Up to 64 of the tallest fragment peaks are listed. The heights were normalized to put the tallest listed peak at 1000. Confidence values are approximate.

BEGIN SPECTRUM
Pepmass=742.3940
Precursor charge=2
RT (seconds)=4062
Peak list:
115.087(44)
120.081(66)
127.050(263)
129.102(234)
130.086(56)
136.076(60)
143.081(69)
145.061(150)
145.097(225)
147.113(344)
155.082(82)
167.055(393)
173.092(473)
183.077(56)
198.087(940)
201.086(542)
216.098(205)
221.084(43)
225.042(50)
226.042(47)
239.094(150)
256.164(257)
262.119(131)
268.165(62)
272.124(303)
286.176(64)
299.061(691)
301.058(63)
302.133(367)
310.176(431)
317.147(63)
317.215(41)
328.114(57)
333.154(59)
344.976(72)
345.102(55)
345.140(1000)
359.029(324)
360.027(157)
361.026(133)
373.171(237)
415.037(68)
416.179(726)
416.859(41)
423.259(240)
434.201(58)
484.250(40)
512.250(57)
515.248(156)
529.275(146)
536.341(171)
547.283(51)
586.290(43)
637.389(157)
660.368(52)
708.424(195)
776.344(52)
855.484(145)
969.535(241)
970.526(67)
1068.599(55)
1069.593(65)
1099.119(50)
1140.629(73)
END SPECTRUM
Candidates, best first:
1. [+43.0058]-TAEAVNFATLLYK	high
Molecular formula: C68H106N16O21
Monoisotopic mass: 1482.7718 Da
Share of listed intensity explained: 65%
Backbone bonds with an ion: 12 of 12
Source protein: Ankyrin-1 (ANK1, P16157)
Species: Homo sapiens
Residues whose order the peaks leave open: none
Fragment assignments:
b3 345.140
b2-H2O 198.087
b4 416.179
internal AE 201.086
internal AT 173.092
y2 310.176
y1 147.113
internal AEA 272.124
y8 969.535
y3 423.259
y1-H2O 129.102
internal AT-CO 145.097
b2 216.098
y6 708.424
y4 536.341
y5 637.389
b5 515.248
b1 145.061
y7 855.484
internal NF 262.119
internal AT-H2O 155.082
immonium F 120.081
y9 M+1 1069.593
internal ATL 286.176
a3 317.147
internal ATL-H2O 268.165
immonium Y 136.076
internal NFA 333.154
internal NFAT 434.201
internal AE-H2O 183.077
y1-NH3 130.086
y9 1068.599
b7 776.344

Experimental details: Species sampled: Homo sapiens. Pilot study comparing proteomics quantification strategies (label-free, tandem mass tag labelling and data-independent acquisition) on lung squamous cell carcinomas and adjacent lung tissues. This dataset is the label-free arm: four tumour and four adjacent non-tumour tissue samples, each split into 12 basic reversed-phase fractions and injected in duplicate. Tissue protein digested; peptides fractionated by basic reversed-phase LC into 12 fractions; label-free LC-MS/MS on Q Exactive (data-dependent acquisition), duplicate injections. Experimental condition: material: lung tissue; clinical group: adjacent non-tumor lung; method: label-free LC-MS/MS, Q Exactive, basic reversed-phase fractionation; fraction: bRPLC fraction 08. The digestion used trypsin. Ions fragmented via HCD.